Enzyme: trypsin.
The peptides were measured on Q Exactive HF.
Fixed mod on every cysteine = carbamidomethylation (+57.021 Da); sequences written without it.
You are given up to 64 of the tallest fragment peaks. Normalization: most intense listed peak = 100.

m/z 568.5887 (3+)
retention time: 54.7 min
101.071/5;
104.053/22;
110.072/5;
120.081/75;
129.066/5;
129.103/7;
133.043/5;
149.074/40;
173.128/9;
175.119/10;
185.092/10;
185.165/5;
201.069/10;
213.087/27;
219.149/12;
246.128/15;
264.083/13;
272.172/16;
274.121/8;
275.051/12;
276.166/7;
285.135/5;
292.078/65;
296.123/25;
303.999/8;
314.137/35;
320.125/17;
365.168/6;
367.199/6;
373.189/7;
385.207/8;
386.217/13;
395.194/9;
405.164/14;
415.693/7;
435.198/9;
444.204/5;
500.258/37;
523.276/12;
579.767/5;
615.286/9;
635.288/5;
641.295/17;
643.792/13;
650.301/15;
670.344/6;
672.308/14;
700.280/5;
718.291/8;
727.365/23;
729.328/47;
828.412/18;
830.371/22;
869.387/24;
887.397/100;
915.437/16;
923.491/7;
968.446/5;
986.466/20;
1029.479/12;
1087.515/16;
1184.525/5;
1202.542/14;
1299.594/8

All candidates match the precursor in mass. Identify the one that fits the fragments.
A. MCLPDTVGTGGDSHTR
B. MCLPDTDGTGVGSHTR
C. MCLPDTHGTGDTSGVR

Final answer: A, MCLPDTVGTGGDSHTR. Matches among the b and y ions: 19 for A, 11 for B and 9 for C.

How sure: 99%
Ion assignments: 104.053 imm. M, 110.072 imm. H, 133.043 imm. C(cam), 175.119 y1, 185.092 int PD-CO, 213.087 int PD, 246.128 int CL-CO, 264.083 a2, 274.121 int CL, 276.166 y2, 292.078 b2, 296.123 int PDT-H2O, 314.137 int PDT, 365.168 y7^2, 405.164 b3, 415.693 y8^2, 435.198 y9-H2O^2, 444.204 y9^2, 500.258 y4, 615.286 y5, 641.295 y13-H2O^2, 650.301 y13^2, 672.308 y6, 700.280 b6-H2O, 718.291 b6, 729.328 y7, 830.371 y8, 869.387 y9-H2O, 887.397 y9, 986.466 y10, 1087.515 y11, 1184.525 y12-H2O, 1202.542 y12, 1299.594 y13
Likely interfering peptide: GDFVGAENSTGFHNPR (3+, m/z 568.93): 272.172 y2, 320.125 b3, 386.217 y3, 523.276 y4, 670.344 y5, 727.365 y6, 828.412 y7